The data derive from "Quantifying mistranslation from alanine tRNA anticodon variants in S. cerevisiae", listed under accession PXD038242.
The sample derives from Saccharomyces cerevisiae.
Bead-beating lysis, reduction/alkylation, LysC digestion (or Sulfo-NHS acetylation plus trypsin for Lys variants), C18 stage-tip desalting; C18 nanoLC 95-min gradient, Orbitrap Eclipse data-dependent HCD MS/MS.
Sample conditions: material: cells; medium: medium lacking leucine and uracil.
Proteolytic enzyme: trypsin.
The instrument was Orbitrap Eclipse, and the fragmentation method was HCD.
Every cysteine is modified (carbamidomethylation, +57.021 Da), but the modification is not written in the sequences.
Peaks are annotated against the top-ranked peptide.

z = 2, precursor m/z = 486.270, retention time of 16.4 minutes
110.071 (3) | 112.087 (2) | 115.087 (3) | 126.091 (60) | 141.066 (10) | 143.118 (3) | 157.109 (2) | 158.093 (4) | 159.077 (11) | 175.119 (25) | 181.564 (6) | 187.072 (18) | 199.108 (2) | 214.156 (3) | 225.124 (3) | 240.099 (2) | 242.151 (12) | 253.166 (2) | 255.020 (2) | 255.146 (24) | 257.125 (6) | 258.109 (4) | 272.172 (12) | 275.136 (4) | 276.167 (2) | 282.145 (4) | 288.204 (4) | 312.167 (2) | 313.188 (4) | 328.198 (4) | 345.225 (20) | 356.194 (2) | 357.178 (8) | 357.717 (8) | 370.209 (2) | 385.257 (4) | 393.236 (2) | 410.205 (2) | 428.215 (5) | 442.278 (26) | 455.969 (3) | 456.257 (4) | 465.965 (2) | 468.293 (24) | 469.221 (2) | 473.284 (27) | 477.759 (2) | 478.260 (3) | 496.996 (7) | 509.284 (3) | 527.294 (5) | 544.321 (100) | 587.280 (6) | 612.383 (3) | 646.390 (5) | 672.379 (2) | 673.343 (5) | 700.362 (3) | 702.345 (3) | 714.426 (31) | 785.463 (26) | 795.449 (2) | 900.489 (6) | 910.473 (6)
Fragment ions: 175.119: y1 +R, 288.204: y2 +L, 345.225: y3 +G, 473.284: y4 +Q, 544.321: y5 +A, 714.426: y6 +K[Acetyl], 357.717: y6(2+), 785.463: y7 +A, 393.236: y7(2+), 900.489: y8 +D, 187.072: b2 +AD, 258.109: b3 +A, 428.215: b4 +K[Acetyl], 157.109: y1-18, 158.093: y1-17, 328.198: y3-17, 456.257: y4-17, 527.294: y5-17, 240.099: b3-18, 410.205: b4-18, 159.077: a2, 477.759: precursor-17(2+), 214.156: internal-AK[Acetyl]-28, 242.151: internal-AK[Acetyl], 257.125: internal-AQG, 313.188: internal-AK[Acetyl]A, 357.178: internal-DAK[Acetyl], 370.209: internal-K[Acetyl]AQ, 112.087: R-17 immonium, 126.091: K(ac)-17 immonium, 143.118: K(ac) immonium
Leading candidate: ADAK[Acetyl]AQGLR
Chance of being right: 99%
Molecular formula: C40H70N14O14
Backbone bonds with an ion: 8 of 8
Protein: Nuclear protein STH1/NPS1 (STH1, P32597)
Position in protein: 1008-1016
Precursor neutral mass: 970.525 Da
Order not shown by the fragments: none